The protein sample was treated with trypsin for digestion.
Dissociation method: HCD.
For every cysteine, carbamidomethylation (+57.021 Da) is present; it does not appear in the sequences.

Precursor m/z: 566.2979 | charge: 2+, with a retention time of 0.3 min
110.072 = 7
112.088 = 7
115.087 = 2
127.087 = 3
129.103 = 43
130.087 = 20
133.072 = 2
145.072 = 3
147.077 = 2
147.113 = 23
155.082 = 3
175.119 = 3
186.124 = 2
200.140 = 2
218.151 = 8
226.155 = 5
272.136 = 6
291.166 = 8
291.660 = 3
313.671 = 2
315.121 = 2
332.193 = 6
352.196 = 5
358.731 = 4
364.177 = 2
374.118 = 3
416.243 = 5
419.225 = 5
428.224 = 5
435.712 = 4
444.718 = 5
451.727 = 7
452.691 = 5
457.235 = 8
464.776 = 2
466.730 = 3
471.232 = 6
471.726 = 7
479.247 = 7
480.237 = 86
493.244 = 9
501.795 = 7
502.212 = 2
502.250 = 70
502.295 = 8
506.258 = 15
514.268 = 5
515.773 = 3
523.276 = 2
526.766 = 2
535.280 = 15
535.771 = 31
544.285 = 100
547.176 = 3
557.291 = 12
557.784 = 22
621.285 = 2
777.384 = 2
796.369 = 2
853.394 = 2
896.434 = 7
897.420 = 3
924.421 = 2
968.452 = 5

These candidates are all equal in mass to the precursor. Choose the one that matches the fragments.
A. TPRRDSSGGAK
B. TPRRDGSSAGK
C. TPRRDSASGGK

Final answer: A, TPRRDSSGGAK.

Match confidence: confident
Peak assignments: 147.113 [y1], 218.151 [y2], 332.193 [y4], 419.225 [y5], 506.258 [y6], 621.285 [y7], 777.384 [y8], 515.773 [y10^2], 313.671 [b5^2], 493.244 [b10^2], 129.103 [y1-H2O], 130.087 [y1-NH3], 200.140 [y2-H2O], 896.434 [b9-H2O], 897.420 [b9-NH3], 968.452 [b10-NH3], 557.291 [precursor-H2O^2], 557.784 [precursor-NH3^2], 112.088 [immonium R-NH3]